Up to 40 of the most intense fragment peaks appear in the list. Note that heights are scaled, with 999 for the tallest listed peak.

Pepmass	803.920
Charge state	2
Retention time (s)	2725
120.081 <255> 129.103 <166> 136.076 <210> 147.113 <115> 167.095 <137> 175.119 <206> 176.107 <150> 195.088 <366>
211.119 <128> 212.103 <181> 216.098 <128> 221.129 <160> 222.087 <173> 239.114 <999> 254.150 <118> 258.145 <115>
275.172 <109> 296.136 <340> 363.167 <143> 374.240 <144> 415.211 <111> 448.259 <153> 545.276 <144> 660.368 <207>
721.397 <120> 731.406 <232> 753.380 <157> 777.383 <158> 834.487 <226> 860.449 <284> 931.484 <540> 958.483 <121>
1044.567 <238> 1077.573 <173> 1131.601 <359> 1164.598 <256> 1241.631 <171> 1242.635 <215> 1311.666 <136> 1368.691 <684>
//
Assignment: FTGGLSLAEASAQVQK, probability 0.90
Modifications: none; Formula: C70H115N19O24; Calculated mass: 1605.8362 Da; Matched intensity: 37%; Neutral mass: 1605.825 Da
Ion assignments:
y(9)	931.48
y(11)	1131.60
y(8)	860.45
imm. F	120.08
y(10)	1044.57
y(7)	731.41
y(6)	660.37
y(1)-18	129.10
a(2)	221.13
b(6)-18	545.28
y(3)	374.24
b(4)	363.17
internal TGG	216.10
y(1)	147.11
y(2)-17	258.15
y(2)	275.17

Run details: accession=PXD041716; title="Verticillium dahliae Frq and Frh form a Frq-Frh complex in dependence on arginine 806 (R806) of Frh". The biological material was derived from Verticillium dahliae JR2. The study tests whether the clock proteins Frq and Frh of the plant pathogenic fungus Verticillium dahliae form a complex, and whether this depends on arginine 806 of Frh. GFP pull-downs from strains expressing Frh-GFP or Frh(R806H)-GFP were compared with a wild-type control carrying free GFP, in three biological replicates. The sample: strain: JR2; material: mycelium; medium: simulated xylem medium (liquid); time: 2 days. Protease: trypsin. Acquisition details: instrument Q Exactive HF, fragmentation HCD.